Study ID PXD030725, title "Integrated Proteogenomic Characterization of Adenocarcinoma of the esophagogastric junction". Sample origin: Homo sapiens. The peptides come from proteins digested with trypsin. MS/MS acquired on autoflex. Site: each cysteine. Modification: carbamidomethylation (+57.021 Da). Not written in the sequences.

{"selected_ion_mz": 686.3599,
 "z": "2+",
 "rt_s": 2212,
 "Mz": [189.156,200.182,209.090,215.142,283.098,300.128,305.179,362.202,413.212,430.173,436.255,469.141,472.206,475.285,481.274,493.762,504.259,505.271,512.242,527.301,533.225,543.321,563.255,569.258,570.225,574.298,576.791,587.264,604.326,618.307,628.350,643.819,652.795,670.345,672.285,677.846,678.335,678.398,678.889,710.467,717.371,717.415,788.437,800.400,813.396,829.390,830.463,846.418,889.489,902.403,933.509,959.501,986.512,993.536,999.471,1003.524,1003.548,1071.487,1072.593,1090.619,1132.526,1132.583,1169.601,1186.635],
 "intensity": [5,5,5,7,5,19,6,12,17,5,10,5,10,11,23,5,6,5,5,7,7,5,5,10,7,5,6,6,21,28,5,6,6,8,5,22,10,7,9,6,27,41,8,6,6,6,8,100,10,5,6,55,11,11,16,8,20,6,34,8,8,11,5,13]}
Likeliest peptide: NANLIEVNEEVK (0.99)
Error: +0.8 ppm; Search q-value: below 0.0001; Neutral mass: 1370.705 Da; Residues whose order the peaks leave open: N1-A2, E9-K12
Identified fragments:
283.098 b3-NH3
300.128 b3
413.212 b4
504.259 y4
618.307 y5
677.846 precursor-NH3 2+
717.371 y6
829.390 y7-NH3
846.418 y7
959.501 y8
1072.593 y9
1169.601 y10-NH3
1186.635 y10